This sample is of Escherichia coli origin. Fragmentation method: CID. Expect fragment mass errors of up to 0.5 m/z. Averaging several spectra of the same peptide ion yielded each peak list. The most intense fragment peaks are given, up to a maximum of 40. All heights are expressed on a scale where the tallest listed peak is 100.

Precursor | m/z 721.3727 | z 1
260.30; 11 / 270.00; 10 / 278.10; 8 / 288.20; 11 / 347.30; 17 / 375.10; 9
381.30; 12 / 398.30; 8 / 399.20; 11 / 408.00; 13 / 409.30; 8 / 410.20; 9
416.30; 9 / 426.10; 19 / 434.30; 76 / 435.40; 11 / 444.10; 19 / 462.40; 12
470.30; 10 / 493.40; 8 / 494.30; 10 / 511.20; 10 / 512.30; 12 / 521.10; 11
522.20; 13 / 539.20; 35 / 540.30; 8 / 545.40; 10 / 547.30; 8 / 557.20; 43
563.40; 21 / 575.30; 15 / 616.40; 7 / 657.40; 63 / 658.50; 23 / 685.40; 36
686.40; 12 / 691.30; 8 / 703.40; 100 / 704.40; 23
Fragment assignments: {"260.30": "y2+", "288.20": "b3+", "347.30": "y3+", "416.30": "y4-H2O+", "434.30": "y4+ or a5+", "545.40": "y5-H2O+", "547.30": "a6+", "557.20": "b6-H2O+", "563.40": "y5+", "575.30": "b6+", "616.40": "y6-H2O+", "703.40": "prec-H2O+"}
ID: SAESSLK
Posterior probability: 0.65
Alternative assignments: SAESSIK (prob. 0.35)
These differ only by I and L, which have the same mass.